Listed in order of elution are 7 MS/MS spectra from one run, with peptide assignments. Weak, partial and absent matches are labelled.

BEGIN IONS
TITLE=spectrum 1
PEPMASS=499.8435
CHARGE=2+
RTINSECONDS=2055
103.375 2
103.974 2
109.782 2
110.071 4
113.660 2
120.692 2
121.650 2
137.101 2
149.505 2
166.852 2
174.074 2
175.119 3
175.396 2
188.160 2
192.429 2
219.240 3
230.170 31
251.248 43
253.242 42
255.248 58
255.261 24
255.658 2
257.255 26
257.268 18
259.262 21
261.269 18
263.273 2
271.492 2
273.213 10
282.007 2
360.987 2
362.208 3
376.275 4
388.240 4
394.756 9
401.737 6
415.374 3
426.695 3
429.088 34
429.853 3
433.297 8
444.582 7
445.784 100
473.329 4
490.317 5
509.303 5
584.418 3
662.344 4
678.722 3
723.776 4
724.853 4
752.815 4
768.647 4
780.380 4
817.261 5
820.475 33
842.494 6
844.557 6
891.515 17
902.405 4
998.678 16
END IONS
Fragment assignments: none made
Candidate: none found

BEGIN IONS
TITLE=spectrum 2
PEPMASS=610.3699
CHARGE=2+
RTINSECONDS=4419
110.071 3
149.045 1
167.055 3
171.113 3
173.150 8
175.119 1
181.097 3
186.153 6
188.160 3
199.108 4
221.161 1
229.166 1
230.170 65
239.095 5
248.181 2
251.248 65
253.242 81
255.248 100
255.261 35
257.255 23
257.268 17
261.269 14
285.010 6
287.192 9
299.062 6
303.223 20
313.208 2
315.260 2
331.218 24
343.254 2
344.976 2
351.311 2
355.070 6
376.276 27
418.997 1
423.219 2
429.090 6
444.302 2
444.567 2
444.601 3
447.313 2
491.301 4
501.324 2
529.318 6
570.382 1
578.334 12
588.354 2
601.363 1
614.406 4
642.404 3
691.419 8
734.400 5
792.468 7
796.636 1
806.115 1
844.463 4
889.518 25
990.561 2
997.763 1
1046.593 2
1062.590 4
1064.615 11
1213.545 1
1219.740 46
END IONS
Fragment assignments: y1 +K[+229.1629] at 376.276, y2 +D at 491.301, y3 +S at 578.334, y4 +L at 691.419, y5 +T at 792.468, y6 +P at 889.518, b1 +[+229.1629]-T at 331.218, b3 +PT at 529.318, b4 +L at 642.404, b6 +SD at 844.463, a1 at 303.223, a3 at 501.324, a4 at 614.406, parent-H2O++ at 601.363, intact tag at 230.170
Candidate: [+229.1629]-TPTLSDK[+229.1629] (confidence 90%)

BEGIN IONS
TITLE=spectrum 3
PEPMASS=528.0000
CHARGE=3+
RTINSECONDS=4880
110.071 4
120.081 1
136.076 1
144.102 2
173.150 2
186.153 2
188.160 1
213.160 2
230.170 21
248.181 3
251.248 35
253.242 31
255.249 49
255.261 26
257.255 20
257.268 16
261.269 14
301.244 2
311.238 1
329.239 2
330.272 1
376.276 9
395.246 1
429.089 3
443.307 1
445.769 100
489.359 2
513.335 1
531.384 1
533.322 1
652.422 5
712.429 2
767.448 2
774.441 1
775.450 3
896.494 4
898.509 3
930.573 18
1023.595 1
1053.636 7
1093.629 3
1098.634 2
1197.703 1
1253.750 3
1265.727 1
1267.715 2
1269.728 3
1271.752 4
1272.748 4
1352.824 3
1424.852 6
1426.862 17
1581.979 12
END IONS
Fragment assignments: y1 +K[+229.1629] at 376.276, y2 +L at 489.359, y3 +Y at 652.422, y4 +D at 767.448, y5 +E at 896.494, y6 +K[+229.1629] at 1253.750, b1 +[+229.1629]-V at 329.239, b4 +K[+229.1629]ED at 930.573, b5 +Y at 1093.629, a1 at 301.244, parent at 1581.979, immonium Y at 136.076, intact tag at 230.170
Candidate: [+229.1629]-VK[+229.1629]EDYLK[+229.1629] (confidence 90%)

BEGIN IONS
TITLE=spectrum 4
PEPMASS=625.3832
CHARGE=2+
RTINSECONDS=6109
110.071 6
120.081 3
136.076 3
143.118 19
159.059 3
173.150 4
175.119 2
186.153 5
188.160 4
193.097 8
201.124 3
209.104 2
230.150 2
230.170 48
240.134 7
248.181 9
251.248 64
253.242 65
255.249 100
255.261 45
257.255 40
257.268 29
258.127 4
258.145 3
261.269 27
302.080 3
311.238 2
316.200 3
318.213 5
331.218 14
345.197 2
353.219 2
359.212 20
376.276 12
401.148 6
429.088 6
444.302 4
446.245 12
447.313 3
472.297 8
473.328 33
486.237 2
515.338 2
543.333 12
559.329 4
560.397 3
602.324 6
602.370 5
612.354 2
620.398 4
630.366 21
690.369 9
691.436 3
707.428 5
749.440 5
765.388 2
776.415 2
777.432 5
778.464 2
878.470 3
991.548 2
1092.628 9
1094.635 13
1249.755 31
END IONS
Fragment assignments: y1 +K[+229.1629] at 376.276, y2 +P at 473.328, y3 +F at 620.398, y4 +S at 707.428, y5 +A at 778.464, b1 +[+229.1629]-E at 359.212, b2 +L at 472.297, b3 +A at 543.333, b4 +S at 630.366, b5 +F at 777.432, b4-H2O at 612.354, a1 at 331.218, a2 at 444.302, a3 at 515.338, a4 at 602.370, a5 at 749.440, parent at 1249.755, immonium F at 120.081, intact tag at 230.170
Candidate: [+229.1629]-ELASFPK[+229.1629] (confidence 90%)

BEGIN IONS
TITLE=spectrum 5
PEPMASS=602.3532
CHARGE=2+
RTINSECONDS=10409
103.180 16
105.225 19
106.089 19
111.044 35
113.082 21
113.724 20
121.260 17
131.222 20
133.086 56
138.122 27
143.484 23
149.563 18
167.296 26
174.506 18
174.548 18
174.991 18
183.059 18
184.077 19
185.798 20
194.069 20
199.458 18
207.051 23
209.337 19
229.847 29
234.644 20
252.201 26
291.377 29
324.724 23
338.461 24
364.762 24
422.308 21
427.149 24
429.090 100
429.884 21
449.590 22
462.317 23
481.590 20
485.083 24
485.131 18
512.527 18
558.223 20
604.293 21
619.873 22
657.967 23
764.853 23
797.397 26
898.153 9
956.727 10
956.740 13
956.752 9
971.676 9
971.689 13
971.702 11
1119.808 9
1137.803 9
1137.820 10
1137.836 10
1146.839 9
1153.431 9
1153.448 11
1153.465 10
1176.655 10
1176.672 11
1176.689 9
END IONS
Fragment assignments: none made
Candidate: not identified

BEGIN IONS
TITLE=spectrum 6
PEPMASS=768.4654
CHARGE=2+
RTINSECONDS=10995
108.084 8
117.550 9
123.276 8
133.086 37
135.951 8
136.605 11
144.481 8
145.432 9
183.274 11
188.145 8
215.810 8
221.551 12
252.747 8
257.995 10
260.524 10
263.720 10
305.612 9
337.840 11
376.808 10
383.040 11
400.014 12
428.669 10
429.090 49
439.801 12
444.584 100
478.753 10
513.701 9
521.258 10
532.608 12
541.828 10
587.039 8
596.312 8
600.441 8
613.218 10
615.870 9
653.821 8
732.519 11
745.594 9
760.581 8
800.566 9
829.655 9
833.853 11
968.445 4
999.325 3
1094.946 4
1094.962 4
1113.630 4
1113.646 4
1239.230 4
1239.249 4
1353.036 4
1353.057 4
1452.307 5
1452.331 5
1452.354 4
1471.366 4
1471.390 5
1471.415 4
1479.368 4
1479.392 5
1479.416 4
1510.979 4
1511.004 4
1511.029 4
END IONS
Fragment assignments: none made
Candidate: no peptide assigned

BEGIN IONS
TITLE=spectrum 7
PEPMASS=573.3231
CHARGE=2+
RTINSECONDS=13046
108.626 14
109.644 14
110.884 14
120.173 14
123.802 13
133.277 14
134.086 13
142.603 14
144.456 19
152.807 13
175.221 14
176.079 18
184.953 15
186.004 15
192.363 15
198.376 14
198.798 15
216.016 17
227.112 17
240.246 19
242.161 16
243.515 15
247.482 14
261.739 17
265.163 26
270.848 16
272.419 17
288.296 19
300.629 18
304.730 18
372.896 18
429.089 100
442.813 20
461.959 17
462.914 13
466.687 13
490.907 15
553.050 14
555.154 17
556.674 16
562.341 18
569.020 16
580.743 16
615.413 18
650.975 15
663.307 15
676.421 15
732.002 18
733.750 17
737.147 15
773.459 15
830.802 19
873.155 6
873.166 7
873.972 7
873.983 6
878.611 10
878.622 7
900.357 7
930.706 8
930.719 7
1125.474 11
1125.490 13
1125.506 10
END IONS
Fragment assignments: none made
Candidate: unidentified

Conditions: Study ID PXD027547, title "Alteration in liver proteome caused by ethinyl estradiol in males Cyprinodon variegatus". The analysed material came from Cyprinodon variegatus. The sample: run type: fraction series; material: liver; sex: male; TMT mix: 5 ethinyl estradiol 100 ng/L pools and 5 solvent control (DMSO) pools; time: 7 days exposure. Proteins were cut into peptides with trypsin. Spectra from LTQ Orbitrap Elite.